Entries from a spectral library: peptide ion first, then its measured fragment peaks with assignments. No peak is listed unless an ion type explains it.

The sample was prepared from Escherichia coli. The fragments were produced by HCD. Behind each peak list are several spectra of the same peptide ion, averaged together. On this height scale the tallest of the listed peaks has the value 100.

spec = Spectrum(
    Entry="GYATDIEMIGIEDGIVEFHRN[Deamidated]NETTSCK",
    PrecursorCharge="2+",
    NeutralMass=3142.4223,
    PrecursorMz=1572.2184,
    mz_array=[110.071, 120.081, 129.102, 136.075, 155.081, 173.092, 193.097, 217.081, 221.092, 243.133, 270.108, 286.139, 288.118, 292.128, 330.165, 337.153, 375.165, 393.176, 438.200, 459.207, 490.192, 508.203, 539.248, 593.291, 603.275, 621.286, 732.318, 750.328, 782.332, 881.367, 897.359, 1053.458, 1190.517, 1337.578, 1735.793],
    intensity_array=[27, 12, 22, 100, 13, 16, 76, 15, 88, 37, 40, 10, 40, 61, 14, 19, 20, 19, 18, 19, 51, 37, 23, 12, 26, 23, 22, 31, 46, 17, 14, 15, 13, 17, 27],
    annotation=["Imm-H", "Imm-F", "y1-18", "Imm-Y", "internal AT-18", "internal AT", "a2", "internal TD", "b2", "internal IE", "internal ATD-18", "internal DGI", "internal ATD", "b3", "internal TDI", "y3", "b4-18", "b4", "y4", "internal TDIE", "b5-18", "b5", "y5", "a6", "b6-18", "b6", "b7-18", "b7", "y7", "b8", "y8", "y9", "y10", "y11", "y15"]
)
Probability correct: 0.85
Other candidates: GYATDIEMIGIEDGIVEFHRNN[Deamidated]ETTSCK - 0.15

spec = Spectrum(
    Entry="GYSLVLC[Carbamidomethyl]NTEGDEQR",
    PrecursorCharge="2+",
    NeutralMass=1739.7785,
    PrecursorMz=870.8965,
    mz_array=[133.043, 136.076, 158.092, 173.128, 175.119, 193.097, 201.123, 216.098, 221.091, 274.123, 290.113, 300.190, 303.177, 308.124, 373.189, 393.213, 403.197, 414.208, 421.209, 432.219, 502.264, 604.269, 733.312, 834.358, 931.381, 948.396, 1091.407, 1108.429, 1204.494, 1221.515, 1320.584],
    intensity_array=[8, 55, 17, 22, 59, 58, 50, 7, 40, 9, 92, 13, 48, 73, 7, 13, 37, 9, 16, 48, 7, 34, 17, 17, 12, 32, 12, 65, 14, 100, 34],
    annotation=["Imm-C(cam)", "Imm-Y", "y1-17", "internal SL-28", "y1", "a2", "internal SL", "internal NT", "b2", "internal LC[Carbamidomethyl]", "b3-18", "internal SLV", "y2", "b3", "internal VLC[Carbamidomethyl]", "a4", "b4-18", "y3-18", "b4", "y3", "b5-18", "y5", "y6", "y7", "y8-17", "y8", "y9-17", "y9", "y10-17", "y10", "y11"]
)
Probability correct: 0.99

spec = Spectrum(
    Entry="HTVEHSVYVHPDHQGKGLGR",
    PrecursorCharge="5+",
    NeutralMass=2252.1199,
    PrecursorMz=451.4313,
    mz_array=[158.092, 173.128, 175.119, 201.123, 225.098, 232.140, 235.118, 237.134, 239.113, 253.092, 302.646, 337.156, 338.182, 345.224, 346.162, 355.524, 384.230, 386.690, 395.694, 402.245, 426.743, 449.214, 467.223, 477.226, 478.203, 484.256, 523.777, 530.340, 532.782, 587.361, 698.394, 715.417, 852.482, 1064.559],
    intensity_array=[15, 14, 60, 8, 30, 22, 20, 15, 22, 18, 31, 27, 8, 18, 26, 22, 15, 43, 17, 100, 47, 9, 31, 19, 8, 23, 27, 14, 51, 56, 9, 29, 8, 9],
    annotation=["y1-17", "internal TV-28", "y1", "internal TV", "internal HS", "y2", "internal HP", "internal VH", "b2", "internal DH", "b5^2", "b6-18^2", "b3", "y3", "b6^2", "y10^3", "y4-18", "b7-18^2", "b7^2", "y4", "y8^2", "b4-18", "b4", "b8^2", "internal PDHQ", "y9^2", "y10-18^2", "y5", "y10^2", "y6", "y7-17", "y7", "y8", "y10"]
)
Probability correct: 0.99

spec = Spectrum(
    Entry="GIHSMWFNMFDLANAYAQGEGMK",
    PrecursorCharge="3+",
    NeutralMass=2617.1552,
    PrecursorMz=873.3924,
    mz_array=[104.053, 110.072, 120.081, 129.102, 130.086, 136.076, 143.118, 147.113, 159.092, 201.123, 229.118, 262.118, 263.102, 278.154, 290.161, 308.172, 335.175, 349.151, 377.191, 394.142, 395.204, 464.217, 478.706, 487.219, 508.235, 521.239, 526.245, 552.741, 553.252, 631.285, 632.275, 649.300, 675.281, 712.321, 720.335, 859.389, 868.396, 883.396, 954.434, 973.434, 1051.450, 1068.479, 1104.474, 1122.490, 1139.517, 1366.568, 1367.584],
    intensity_array=[19, 16, 100, 17, 9, 19, 7, 18, 25, 15, 6, 15, 11, 7, 8, 15, 33, 7, 7, 20, 11, 8, 4, 17, 10, 56, 11, 11, 4, 12, 18, 26, 9, 24, 62, 19, 7, 72, 29, 34, 12, 55, 20, 11, 23, 17, 22],
    annotation=["Imm-M", "Imm-H", "Imm-F", "y1-18", "y1-17", "Imm-Y", "a2", "y1", "Imm-W", "internal DL-28", "internal DL", "internal FN", "internal FD", "y2", "b3-18", "b3", "y3", "internal NAY", "b4-18", "internal MFD", "b4", "y4", "b8-17^2", "b8^2", "b5-18", "y5", "b5", "b9^2", "b9^2 isotope", "y6-18", "y6-17", "y6", "b11-17^2", "b6", "y7", "b7", "b15^2", "y8", "y9", "b8", "y10-17", "y10", "b9", "y11-17", "y11", "b11", "b11 isotope"]
)
Probability correct: 0.99

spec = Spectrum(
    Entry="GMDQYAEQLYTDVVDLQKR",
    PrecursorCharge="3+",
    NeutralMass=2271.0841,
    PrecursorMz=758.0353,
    mz_array=[161.075, 173.092, 175.120, 189.070, 201.087, 201.123, 207.113, 216.098, 217.082, 229.118, 235.108, 240.098, 244.093, 258.109, 292.129, 303.214, 304.096, 329.146, 353.182, 364.150, 371.191, 407.156, 431.273, 442.229, 537.302, 544.357, 618.833, 659.385, 675.377, 730.400, 730.895, 739.404, 794.921, 803.925, 839.445, 857.523, 920.977, 972.548, 976.499, 1042.520, 1073.596, 1236.660, 1349.744],
    intensity_array=[56, 10, 41, 47, 19, 19, 11, 9, 10, 13, 14, 14, 67, 22, 10, 11, 28, 38, 12, 10, 10, 14, 16, 16, 14, 45, 21, 47, 22, 15, 26, 20, 16, 26, 54, 39, 38, 51, 15, 15, 100, 96, 35],
    annotation=["a2", "internal AE-28", "y1", "b2", "internal AE", "internal DL-28", "internal YA-28", "internal DQ-28", "internal TD", "internal DL", "internal YA", "internal EQ-18", "internal DQ", "internal EQ", "internal QY", "y2", "b3", "internal AEQ", "internal EQL-18", "internal YAE", "internal EQL", "internal DQY", "y3", "internal AEQL", "y9^2", "y4", "y10^2", "y5", "y11^2", "y12-18^2", "y12-17^2", "y12^2", "y13-18^2", "y13^2", "y14^2", "y7", "y15^2", "y8", "y16-17^2", "y17^2", "y9", "y10", "y11"]
)
Probability correct: 0.99

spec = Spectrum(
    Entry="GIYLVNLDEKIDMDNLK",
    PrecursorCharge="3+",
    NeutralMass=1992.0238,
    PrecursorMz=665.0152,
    mz_array=[102.056, 129.102, 130.086, 136.076, 143.118, 147.113, 171.113, 185.165, 200.139, 213.160, 214.119, 228.134, 260.197, 334.176, 374.240, 489.267, 620.308, 667.336, 724.358, 735.333, 773.893, 774.393, 830.430, 848.420, 976.516, 1105.559, 1220.583],
    intensity_array=[6, 23, 7, 100, 58, 12, 13, 8, 15, 5, 11, 14, 4, 15, 7, 4, 9, 4, 10, 14, 11, 13, 6, 12, 6, 5, 9],
    annotation=["Imm-E", "y1-18", "y1-17", "Imm-Y", "a2", "y1", "b2", "internal LV-28", "internal NL-28", "internal LV", "internal VN", "internal NL", "y2", "b3", "y3", "y4", "y5", "y11^2", "y12^2", "y6", "y13^2", "y13^2 isotope", "y14^2", "y7", "y8", "y9", "y10"]
)
Probability correct: 0.99